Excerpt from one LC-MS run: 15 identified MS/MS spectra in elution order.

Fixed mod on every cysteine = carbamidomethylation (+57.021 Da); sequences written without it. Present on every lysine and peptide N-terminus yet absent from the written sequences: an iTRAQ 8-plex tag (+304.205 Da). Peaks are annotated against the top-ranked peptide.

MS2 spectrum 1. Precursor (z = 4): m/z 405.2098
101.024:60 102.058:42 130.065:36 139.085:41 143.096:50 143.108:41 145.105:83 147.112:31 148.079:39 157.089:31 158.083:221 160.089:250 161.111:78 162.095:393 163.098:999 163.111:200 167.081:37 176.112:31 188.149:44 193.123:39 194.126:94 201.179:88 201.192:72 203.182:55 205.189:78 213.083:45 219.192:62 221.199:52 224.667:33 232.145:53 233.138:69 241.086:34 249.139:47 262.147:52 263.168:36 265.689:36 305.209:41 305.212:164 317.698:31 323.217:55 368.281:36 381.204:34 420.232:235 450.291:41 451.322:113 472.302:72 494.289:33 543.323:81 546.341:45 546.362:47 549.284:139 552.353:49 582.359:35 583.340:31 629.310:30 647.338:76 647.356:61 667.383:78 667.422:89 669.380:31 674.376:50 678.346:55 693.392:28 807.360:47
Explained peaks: 305.212 = whole tag, 420.232 = b1, 451.322 = y1, 549.284 = b2, 582.359 = y2, 693.392 = y3-NH3, 807.360 = b4
Proposed peptide: DEEETQMK - 0.90
Error: -4.7 ppm

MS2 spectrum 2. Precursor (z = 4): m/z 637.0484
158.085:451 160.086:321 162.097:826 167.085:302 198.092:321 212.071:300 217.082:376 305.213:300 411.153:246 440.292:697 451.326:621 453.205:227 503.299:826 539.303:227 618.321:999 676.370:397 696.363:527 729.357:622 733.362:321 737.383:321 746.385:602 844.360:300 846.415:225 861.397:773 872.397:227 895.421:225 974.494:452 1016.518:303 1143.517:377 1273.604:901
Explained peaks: 305.213 = whole tag, 503.299 = y4, 618.321 = y5, 696.363 = b3, 729.357 = y6-NH3, 746.385 = y6, 861.397 = y7, 974.494 = y8
Proposed peptide: NNYATM[Oxidation]QPDSEIDQDTINR - 0.90
Error: -2.4 ppm | Protein: VWFA domain-containing protein (COL6A2, A0ABI8AFK9)

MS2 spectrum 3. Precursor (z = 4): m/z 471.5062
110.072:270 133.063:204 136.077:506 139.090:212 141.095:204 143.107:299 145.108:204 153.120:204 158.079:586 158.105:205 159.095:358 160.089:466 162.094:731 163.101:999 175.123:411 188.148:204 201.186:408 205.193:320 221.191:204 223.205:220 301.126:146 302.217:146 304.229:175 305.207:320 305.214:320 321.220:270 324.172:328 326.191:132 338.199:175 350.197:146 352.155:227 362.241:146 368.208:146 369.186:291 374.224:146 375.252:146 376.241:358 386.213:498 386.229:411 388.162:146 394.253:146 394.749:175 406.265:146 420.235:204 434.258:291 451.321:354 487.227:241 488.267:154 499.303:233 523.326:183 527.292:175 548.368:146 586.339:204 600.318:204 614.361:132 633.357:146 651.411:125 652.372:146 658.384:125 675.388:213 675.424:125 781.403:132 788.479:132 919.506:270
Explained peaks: 305.214 = whole tag, 406.265 = a1, 434.258 = b1, 451.321 = y1, 675.388 = b4, 788.479 = b5
Proposed peptide: EAGILPCGLCGK - 0.90
Error: -16.4 ppm | Protein: POZ/BTB and AT hook containing zinc finger 1 (PATZ1, A0ABI7ZJI4)

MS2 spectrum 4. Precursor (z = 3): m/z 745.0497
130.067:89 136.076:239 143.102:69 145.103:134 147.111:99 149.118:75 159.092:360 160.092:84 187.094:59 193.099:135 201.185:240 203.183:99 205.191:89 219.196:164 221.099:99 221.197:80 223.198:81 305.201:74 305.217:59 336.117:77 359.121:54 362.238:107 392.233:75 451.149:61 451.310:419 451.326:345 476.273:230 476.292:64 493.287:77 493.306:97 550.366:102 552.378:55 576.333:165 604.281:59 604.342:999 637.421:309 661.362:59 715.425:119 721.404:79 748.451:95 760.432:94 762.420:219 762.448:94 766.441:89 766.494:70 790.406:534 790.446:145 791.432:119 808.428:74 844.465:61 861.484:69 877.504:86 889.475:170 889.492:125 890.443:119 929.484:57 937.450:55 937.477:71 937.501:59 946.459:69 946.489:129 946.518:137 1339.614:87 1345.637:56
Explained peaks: 136.076 = immonium Y, 159.092 = immonium W, 305.217 = whole tag, 359.121 = int(DDQ), 362.238 = b1, 451.149 = int(GYDD), 451.310 = y1, 476.273 = b2, 576.333 = a3, 604.342 = b3, 637.421 = y3, 748.451 = y4-H2O, 762.420 = a4, 790.406 = b4, 877.504 = y5-NH3, 889.492 = b5, 929.484 = b6-NH3, 946.518 = b6, 1339.614 = b9
Proposed peptide: GNQWVGYDDQESVK - 0.99
Error: +0.0 ppm | Protein: Chitinase-3-like protein 1 (CHI3L1, A0ABI7XJW8)

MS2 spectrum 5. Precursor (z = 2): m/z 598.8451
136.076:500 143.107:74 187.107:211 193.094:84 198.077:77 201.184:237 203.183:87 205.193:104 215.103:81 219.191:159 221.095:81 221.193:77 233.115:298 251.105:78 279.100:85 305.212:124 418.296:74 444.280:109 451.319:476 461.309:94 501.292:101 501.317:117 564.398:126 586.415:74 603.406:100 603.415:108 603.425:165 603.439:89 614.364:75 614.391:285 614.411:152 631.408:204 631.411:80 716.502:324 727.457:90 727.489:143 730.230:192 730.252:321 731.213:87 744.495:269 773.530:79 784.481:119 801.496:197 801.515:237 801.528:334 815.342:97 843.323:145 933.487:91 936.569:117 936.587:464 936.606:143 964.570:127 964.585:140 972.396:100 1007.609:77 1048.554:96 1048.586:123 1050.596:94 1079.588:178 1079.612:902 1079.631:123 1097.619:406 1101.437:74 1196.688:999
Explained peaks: 136.076 = immonium Y, 215.103 = y2-H2O, 233.115 = y2, 305.212 = whole tag, 461.309 = b1, 501.317 = b2-NH3, 603.425 = a3, 614.391 = b3-NH3, 631.411 = b3, 716.502 = a4, 727.489 = b4-NH3, 744.495 = b4, 773.530 = a5, 801.528 = b5, 936.587 = a6, 964.585 = b6, 1079.612 = b7, 1196.688 = prec
Proposed peptide: RGIIGYDV - 0.99
Error: -9.3 ppm | Protein: ATP synthase F(0) complex subunit g, mitochondrial (ATP5MG, A0ABI7Y1K6)

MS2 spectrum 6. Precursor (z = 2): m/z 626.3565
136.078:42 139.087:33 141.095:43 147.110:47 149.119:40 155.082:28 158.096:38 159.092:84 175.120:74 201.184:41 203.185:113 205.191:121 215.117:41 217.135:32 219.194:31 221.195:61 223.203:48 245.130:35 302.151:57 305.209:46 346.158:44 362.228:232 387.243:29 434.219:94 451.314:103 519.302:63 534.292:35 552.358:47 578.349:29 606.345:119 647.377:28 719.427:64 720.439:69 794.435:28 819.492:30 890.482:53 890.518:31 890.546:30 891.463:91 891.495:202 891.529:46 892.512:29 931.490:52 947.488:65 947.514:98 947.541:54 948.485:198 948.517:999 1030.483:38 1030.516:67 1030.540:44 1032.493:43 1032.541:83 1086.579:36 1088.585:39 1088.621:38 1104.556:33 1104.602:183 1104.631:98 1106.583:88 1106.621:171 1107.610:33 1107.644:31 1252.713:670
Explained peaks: 175.120 = y1, 305.209 = whole tag, 362.228 = b1, 434.219 = y4, 578.349 = a3, 606.345 = b3, 719.427 = b4, 890.482 = y8
Proposed peptide: GPFLVAMGR - 0.90
Error: -10.2 ppm | Protein: LIM domain binding 3 (LDB3, A0ABI7WLY9)

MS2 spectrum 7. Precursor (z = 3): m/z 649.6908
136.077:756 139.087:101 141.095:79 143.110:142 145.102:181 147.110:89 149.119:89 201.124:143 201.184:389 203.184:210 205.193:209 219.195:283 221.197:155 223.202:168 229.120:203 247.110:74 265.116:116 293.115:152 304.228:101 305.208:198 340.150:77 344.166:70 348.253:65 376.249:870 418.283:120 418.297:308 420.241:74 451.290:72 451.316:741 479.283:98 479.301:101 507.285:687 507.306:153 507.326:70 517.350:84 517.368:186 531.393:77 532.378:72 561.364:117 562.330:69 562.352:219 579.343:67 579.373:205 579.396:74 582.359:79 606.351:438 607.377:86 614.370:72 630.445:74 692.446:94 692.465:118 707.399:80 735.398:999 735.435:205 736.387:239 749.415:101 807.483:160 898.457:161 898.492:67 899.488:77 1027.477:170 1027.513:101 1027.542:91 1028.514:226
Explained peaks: 136.077 = immonium Y, 305.208 = whole tag, 348.253 = a1, 376.249 = b1, 451.316 = y1, 479.301 = a2, 507.285 = b2, 561.364 = y2-H2O, 562.352 = y2-NH3, 579.373 = y2, 606.351 = b3, 692.465 = y3, 707.399 = a4, 735.398 = b4, 807.483 = y4, 898.457 = b5, 1027.513 = b6
Proposed peptide: AMVEYEIDLQK - 0.99
Error: -7.1 ppm | Protein: Poly [ADP-ribose] polymerase (PARP1, A0ABI7WKR3)

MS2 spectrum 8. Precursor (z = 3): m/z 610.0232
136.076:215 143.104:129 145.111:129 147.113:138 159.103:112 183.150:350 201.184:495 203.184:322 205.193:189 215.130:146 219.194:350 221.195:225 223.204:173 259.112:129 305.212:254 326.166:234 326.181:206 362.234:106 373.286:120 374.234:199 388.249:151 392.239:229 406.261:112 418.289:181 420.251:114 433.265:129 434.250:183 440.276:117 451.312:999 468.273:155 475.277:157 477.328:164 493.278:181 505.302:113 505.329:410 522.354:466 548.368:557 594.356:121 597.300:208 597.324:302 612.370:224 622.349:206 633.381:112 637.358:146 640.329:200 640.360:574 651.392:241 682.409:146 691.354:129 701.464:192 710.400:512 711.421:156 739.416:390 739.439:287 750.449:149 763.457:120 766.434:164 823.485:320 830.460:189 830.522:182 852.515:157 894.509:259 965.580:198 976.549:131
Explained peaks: 305.212 = whole tag, 406.261 = b1, 451.312 = y1, 475.277 = b2-H2O, 505.329 = y2-NH3, 522.354 = y2, 612.370 = a3, 622.349 = b3-H2O, 633.381 = y3-H2O, 640.360 = b3, 651.392 = y3, 739.439 = b4, 766.434 = y4, 852.515 = b5, 976.549 = y6
Proposed peptide: TSFVLPLDEAK - 0.99
Error: -6.9 ppm | Protein: S-adenosylmethionine-dependent nucleotide dehydratase RSAD2 (RSAD2, A0ABI7VQS0)

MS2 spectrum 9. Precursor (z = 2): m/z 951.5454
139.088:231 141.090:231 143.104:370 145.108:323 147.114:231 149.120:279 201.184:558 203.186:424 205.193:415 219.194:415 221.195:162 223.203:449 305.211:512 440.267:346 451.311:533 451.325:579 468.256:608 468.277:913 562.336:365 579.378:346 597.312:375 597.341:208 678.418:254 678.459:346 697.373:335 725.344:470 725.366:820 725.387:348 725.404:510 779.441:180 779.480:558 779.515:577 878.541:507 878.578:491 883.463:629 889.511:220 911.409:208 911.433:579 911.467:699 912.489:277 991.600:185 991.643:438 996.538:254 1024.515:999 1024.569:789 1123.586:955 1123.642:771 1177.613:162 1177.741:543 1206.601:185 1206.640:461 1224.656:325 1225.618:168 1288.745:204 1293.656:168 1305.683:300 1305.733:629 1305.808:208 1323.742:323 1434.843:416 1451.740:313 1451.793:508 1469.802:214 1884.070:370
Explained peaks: 451.325 = y1, 468.277 = b1, 579.378 = y2, 597.312 = b2, 678.459 = y3, 697.373 = a3, 725.387 = b3, 779.480 = y4, 878.578 = y5, 911.467 = b4, 991.643 = y6, 1024.569 = b5, 1123.642 = b6, 1177.741 = y7, 1206.640 = b7-H2O, 1224.656 = b7, 1288.745 = y8-NH3, 1305.733 = b8-H2O, 1305.808 = y8, 1323.742 = b8, 1434.843 = y9, 1451.793 = b9
Proposed peptide: YEQWIVTVQK - 0.99
Error: -5.8 ppm | Protein: RNA helicase (DNAI3, A0ABI7X8E1)

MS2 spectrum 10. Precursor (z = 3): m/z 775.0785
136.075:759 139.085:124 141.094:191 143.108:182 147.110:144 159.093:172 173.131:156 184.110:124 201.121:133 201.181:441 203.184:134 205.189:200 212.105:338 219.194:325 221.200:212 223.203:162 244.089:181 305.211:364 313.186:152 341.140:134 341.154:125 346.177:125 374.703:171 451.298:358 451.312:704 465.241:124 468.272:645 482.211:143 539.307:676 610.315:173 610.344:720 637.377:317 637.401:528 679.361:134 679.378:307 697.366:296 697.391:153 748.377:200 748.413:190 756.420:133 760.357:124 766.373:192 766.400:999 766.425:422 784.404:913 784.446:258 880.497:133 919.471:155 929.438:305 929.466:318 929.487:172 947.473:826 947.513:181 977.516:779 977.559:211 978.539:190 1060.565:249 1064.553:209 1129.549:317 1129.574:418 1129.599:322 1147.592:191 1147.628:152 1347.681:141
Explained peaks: 136.075 = immonium Y, 159.093 = immonium W, 201.121 = int(LS), 305.211 = whole tag, 451.312 = y1, 468.272 = b1, 539.307 = b2, 610.344 = b3, 637.401 = y2, 679.378 = b4-H2O, 697.391 = b4, 748.413 = y3-NH3, 756.420 = a5, 766.400 = b5-H2O, 784.404 = b5, 919.471 = y14-H2O++, 929.466 = b6-H2O, 947.473 = b6, 1060.565 = b7, 1129.574 = b8-H2O, 1147.592 = b8, 1347.681 = b10
Proposed peptide: YAASSYLSLSPNQWK - 0.99
Error: -14.3 ppm

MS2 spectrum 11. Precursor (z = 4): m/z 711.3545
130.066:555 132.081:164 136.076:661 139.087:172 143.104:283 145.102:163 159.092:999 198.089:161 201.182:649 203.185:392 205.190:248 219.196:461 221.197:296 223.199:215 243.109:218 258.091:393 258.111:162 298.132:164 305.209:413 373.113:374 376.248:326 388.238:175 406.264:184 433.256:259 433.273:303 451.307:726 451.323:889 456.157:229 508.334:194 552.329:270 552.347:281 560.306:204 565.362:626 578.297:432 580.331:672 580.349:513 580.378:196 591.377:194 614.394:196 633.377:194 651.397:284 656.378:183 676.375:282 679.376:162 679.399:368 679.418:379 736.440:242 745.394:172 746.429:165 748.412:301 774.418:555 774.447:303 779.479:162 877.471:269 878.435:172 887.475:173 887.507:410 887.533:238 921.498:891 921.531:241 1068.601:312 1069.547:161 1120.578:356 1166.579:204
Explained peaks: 136.076 = immonium Y, 159.092 = immonium W, 243.109 = int(GGQ), 376.248 = b1, 433.273 = b2, 451.323 = y1, 552.347 = a3, 565.362 = y2, 580.331 = b3, 679.399 = b4, 736.440 = b5, 921.498 = b7, 1166.579 = y7
Proposed peptide: AGFVGGQFWSAYTPCDTQNK - 0.90
Error: -4.1 ppm

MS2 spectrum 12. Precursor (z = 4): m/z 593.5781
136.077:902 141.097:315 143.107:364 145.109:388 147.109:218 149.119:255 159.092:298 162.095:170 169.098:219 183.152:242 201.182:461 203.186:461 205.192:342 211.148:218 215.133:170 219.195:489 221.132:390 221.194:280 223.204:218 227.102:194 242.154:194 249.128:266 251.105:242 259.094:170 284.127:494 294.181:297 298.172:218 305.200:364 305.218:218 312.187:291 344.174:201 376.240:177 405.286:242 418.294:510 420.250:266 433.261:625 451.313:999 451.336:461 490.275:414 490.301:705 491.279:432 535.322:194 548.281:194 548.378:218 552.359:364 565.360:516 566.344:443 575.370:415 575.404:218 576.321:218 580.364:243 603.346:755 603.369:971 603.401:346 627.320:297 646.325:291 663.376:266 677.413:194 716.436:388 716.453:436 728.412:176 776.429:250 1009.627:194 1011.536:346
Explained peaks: 136.077 = immonium Y, 312.187 = int(PLT), 433.261 = b1, 451.313 = y1, 490.301 = b2, 565.360 = y2, 575.370 = a3, 603.369 = b3, 716.453 = b4, 728.412 = y3, 1009.627 = b7-H2O, 1011.536 = y6
Proposed peptide: QGLLPLTFADPADYNK - 0.90
Error: -8.9 ppm | Protein: Aconitate hydratase, mitochondrial (ACO2, A0ABI8ADN6)

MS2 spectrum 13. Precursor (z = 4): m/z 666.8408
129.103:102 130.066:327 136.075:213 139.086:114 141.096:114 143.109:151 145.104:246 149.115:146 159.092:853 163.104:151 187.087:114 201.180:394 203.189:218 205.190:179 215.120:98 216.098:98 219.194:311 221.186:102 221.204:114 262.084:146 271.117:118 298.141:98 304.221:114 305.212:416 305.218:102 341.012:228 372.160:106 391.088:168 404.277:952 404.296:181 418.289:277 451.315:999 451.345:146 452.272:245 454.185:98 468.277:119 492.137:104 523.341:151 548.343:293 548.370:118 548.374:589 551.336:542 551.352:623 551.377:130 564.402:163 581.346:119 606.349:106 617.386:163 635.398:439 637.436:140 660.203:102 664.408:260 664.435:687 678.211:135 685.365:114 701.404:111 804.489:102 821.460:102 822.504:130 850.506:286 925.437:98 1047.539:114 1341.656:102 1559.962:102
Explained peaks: 159.092 = immonium W, 305.212 = whole tag, 391.088 = int(CDD), 404.277 = b1, 451.315 = y1, 492.137 = int(TCDD), 548.370 = y2, 551.352 = b2, 617.386 = y3-H2O, 635.398 = y3, 664.435 = b3, 850.506 = b4, 1341.656 = b8
Proposed peptide: VFIWTCDDISSNTWSPK - 0.99
Error: -6.5 ppm | Protein: Protein SEC13 homolog (SEC13, A0ABI7X234)

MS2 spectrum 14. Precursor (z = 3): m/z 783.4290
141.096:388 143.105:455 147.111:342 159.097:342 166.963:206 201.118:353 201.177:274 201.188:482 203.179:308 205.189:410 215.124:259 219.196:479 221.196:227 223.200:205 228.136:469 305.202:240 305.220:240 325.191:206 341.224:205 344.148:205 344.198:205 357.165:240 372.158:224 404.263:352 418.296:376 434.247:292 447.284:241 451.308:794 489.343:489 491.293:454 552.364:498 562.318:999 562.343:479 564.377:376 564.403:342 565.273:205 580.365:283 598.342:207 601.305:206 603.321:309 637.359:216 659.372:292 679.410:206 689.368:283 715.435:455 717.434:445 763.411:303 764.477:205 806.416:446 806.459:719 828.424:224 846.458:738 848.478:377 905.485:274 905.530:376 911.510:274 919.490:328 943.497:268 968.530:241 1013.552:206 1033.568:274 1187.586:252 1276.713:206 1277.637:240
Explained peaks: 344.198 = int(PFV), 491.293 = b1, 552.364 = y2, 562.318 = b2, 659.372 = b3, 715.435 = y3, 763.411 = y10-NH3++, 806.459 = b4, 846.458 = y4, 905.530 = b5, 1033.568 = b6
Proposed peptide: WAPFVQENLLMYTK - 0.99
Error: -8.9 ppm

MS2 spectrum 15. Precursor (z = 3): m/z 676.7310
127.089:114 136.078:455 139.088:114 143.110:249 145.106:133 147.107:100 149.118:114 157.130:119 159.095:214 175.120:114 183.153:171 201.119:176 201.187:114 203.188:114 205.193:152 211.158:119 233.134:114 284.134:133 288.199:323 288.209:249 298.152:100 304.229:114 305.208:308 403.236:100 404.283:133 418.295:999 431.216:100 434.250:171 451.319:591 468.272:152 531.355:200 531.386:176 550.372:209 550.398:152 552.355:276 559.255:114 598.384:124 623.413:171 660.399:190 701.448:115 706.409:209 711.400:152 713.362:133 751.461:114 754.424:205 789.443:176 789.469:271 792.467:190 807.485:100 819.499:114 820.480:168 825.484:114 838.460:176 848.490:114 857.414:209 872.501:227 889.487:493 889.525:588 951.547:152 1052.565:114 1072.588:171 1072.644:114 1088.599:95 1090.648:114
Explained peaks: 418.295 = b1, 431.216 = int(ETIS), 451.319 = y1, 531.386 = b2, 623.413 = y3, 789.469 = b4, 807.485 = y5-H2O, 825.484 = y5, 872.501 = b5-H2O, 1090.648 = b7
Proposed peptide: LIEETISIAMATK - 0.99
Error: -4.2 ppm | Protein: Golgi SNAP receptor complex member 1 (GOSR1, A0ABI8A7X1)

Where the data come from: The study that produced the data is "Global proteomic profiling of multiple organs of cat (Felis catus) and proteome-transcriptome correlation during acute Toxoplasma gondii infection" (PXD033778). The sample derives from Felis catus. The sample: time: 7 days post-infection. The peptides come from proteins digested with trypsin. MS used: TripleTOF 5600.